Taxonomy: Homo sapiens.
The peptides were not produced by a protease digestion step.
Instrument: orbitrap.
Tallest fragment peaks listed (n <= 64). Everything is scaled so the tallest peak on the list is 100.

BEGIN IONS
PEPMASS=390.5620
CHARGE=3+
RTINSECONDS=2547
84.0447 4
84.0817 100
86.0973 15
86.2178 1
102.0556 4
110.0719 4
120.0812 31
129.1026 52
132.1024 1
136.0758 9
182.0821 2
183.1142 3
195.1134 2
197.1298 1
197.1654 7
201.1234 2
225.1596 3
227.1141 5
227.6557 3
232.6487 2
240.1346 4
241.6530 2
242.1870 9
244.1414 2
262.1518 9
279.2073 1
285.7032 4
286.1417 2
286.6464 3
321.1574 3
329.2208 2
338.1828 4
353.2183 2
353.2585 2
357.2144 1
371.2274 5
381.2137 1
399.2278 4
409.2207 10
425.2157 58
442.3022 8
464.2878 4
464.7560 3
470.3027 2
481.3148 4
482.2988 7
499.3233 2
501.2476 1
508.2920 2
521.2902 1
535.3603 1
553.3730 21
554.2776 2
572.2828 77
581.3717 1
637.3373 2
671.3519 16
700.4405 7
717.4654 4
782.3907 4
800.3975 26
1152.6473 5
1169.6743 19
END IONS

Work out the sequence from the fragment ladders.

Precursor m/z = 390.5620, charge = 3+, neutral mass = 1168.664 Da.

The y series goes from the C-terminus, and its starting value is water plus a proton (19.018):
y1 182.0821: +163.0643 = Y
y2 338.1828: +156.1007 = R
y3 425.2157: +87.0329 = S
y4 572.2828: +147.0671 = F
y5 671.3519: +99.0691 = V
y6 800.3975: +129.0456 = E
Intact peptide (MH+) less the final y ion: 369.27 = a gap (residues unknown)

From the N-terminus, the b series, with one proton (1.007) as its origin:
b2 242.1870: +241.1797 = a gap consistent with K + L/I
b4 499.3233: +257.1363 = a gap consistent with A + W, or E + K, or R + T

b 242.1870 plus y 800.3975 differs from the neutral mass plus two protons by 128.09 = K

Partial sequence: [241.1797 Da]KEVFSRY.

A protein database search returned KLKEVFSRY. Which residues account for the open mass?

241.1797: KL, 241.179 by calculation
Peptide mass: 1168.660 Da (calculated).

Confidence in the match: secure
Matched peaks: 84.04 imm. E-H2O; 84.08 imm. K-NH3; 86.10 imm. L/I; 102.06 imm. E; 120.08 imm. F; 136.08 imm. Y; 182.08 y1; 225.16 b2-NH3; 241.65 b4-NH3 2+; 242.19 b2; 244.14 int(SR); 286.65 y4 2+; 321.16 y2-NH3; 338.18 y2; 353.22 int(LKE-H2O); 353.26 b3-NH3; 357.21 int(KEV); 371.23 int(LKE); 425.22 y3; 464.76 y7 2+; 481.31 b4-H2O; 482.30 b4-NH3; 499.32 b4; 521.29 y8 2+; 554.28 y4-H2O; 572.28 y4; 581.37 b5-NH3; 671.35 y5; 782.39 y6-H2O; 800.40 y6; 1169.67 parent